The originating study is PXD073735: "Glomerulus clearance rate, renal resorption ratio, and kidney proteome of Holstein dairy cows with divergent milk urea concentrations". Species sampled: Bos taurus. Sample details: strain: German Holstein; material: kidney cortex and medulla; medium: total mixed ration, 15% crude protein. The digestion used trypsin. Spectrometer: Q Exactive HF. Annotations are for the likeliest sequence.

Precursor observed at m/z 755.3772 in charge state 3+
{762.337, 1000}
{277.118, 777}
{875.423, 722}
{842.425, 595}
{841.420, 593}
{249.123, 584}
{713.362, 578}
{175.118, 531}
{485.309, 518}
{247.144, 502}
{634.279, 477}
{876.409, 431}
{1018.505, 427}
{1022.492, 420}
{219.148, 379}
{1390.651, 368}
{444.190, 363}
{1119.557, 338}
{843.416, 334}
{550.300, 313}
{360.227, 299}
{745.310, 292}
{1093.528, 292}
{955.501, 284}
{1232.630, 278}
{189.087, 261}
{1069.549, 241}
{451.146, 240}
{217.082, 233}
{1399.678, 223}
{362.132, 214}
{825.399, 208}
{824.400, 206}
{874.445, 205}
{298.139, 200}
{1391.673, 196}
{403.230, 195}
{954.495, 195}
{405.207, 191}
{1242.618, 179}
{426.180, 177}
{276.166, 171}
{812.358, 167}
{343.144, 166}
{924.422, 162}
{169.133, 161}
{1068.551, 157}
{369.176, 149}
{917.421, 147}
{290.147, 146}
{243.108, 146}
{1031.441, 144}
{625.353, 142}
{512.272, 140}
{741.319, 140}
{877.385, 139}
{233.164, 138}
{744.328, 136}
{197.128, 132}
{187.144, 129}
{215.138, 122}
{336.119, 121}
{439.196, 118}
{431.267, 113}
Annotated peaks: 175.118 is y1 +R | 276.166 is y2 +T | 405.207 is y3 +E | 634.279 is y5 +ND | 762.337 is y6 +Q | 875.423 is y7 +I | 1022.492 is y8 +F | 1093.528 is y9 +A | 1390.651 is y12 +PAE | 917.421 is y16²⁺ | 247.144 is b2 +FV | 360.227 is b3 +L | 431.267 is b4 +A | 874.445 is b8 | 1242.618 is b12 | 744.328 is y6-H2O | 745.310 is y6-NH3 | 219.148 is a2 | 298.139 is internal-PAE | 343.144 is internal-APC[Propionamide] | 369.176 is internal-PAEA | 444.190 is internal-PC[Propionamide]AT
ID: FVLAPC[Propionamide]ATPAEAFIQNDETR [high, 90%]
Formula: C100H154N26O32S
Calculated mass: 2263.0943 Da
Precursor error: +6.8 ppm
Cleavages seen: 12 of 19
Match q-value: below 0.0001
Organism: Bos taurus
Observed mass: 2263.110 Da